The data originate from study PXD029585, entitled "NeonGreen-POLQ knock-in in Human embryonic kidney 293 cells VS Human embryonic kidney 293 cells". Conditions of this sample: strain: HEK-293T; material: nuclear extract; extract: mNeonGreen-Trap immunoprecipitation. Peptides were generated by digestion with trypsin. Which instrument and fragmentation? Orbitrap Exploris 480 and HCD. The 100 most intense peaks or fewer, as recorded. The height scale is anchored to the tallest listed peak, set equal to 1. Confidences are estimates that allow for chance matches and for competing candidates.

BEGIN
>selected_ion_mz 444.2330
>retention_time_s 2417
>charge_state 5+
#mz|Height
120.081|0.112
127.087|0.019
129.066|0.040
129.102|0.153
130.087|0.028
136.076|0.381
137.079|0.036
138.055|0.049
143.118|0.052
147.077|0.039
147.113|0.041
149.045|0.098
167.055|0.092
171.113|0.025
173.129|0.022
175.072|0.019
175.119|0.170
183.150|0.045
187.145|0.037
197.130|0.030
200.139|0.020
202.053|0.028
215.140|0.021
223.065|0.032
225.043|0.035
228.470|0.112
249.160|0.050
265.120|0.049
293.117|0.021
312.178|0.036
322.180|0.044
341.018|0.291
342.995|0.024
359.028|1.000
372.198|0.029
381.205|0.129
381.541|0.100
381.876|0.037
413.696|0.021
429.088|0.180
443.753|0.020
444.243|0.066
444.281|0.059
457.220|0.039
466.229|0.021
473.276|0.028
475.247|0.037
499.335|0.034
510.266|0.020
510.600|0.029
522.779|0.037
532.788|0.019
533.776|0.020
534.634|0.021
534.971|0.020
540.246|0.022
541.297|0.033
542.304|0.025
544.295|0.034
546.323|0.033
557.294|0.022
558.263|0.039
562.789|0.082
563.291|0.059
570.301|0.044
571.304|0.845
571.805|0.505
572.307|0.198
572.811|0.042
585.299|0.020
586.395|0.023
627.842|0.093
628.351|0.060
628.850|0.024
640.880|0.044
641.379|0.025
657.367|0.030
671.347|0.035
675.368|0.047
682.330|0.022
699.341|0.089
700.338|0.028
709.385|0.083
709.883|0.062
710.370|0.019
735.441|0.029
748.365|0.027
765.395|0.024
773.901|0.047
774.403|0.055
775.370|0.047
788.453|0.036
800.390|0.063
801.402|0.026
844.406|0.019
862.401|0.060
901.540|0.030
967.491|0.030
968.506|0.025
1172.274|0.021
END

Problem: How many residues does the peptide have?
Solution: Peptide length = 17 residues.

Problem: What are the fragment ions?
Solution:
y1 175.12
y2 312.18
y5 775.37
y7^2+ 522.78
y8^2+ 571.30
y8^3+ 381.21
y9^2+ 627.84
y10^2+ 709.39
y11^2+ 773.90
b3 372.20
b5 558.26
b6 671.35
b7 800.39
y8-17^2+ 562.79
imm(Y) 136.08
imm(Y) isotope 137.08
y8^3+ isotope 381.54
y8^3+ 2nd isotope 381.88
y8-17^2+ isotope 563.29
y8^2+ isotope 571.81
y8^2+ 2nd isotope 572.31
y8^2+ 3rd isotope 572.81
y10^2+ isotope 709.88
y11^2+ isotope 774.40

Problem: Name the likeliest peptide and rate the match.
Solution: TNREGLEYIPLRHYYHR (99%)